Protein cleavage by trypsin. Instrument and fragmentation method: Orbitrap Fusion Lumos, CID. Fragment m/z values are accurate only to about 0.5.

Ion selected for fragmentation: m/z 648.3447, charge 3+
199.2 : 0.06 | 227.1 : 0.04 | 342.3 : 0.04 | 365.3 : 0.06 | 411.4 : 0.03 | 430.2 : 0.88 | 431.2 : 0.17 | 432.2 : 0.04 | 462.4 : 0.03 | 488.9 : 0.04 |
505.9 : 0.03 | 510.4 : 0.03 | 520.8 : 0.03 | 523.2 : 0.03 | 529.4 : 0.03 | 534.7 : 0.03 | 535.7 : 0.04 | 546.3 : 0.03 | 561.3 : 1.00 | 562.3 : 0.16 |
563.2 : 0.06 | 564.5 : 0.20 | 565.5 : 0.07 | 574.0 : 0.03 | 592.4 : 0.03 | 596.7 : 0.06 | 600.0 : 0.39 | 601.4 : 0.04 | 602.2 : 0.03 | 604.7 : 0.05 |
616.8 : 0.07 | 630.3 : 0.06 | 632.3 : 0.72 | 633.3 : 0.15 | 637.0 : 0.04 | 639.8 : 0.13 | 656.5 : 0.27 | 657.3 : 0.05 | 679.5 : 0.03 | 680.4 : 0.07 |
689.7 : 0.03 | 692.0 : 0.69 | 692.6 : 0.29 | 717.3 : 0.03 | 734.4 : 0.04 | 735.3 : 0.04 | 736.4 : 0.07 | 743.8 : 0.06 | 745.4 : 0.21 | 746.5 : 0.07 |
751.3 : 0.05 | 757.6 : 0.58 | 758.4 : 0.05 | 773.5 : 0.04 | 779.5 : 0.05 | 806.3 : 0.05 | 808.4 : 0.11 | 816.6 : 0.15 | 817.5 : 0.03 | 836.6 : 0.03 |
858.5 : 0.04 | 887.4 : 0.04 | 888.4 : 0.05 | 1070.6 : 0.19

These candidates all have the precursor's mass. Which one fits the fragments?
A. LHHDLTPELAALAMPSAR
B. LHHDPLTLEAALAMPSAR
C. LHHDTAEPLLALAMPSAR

A. Matched b and y ions per candidate: 15 for A, 13 for B and 12 for C.

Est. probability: 99%
Peaks accounted for:
561.3 → y5
430.2 → y4
632.3 → y6
692.0 → b13^2
757.6 → b14^2
600.0 → b11^2
656.5 → b12^2
745.4 → y7
564.5 → b10^2
431.2 → y4 M+1
562.3 → y5 M+1
816.6 → y8
633.3 → y6 M+1
746.5 → y7 M+1
887.4 → y9
817.5 → y8 M+1
717.3 → b6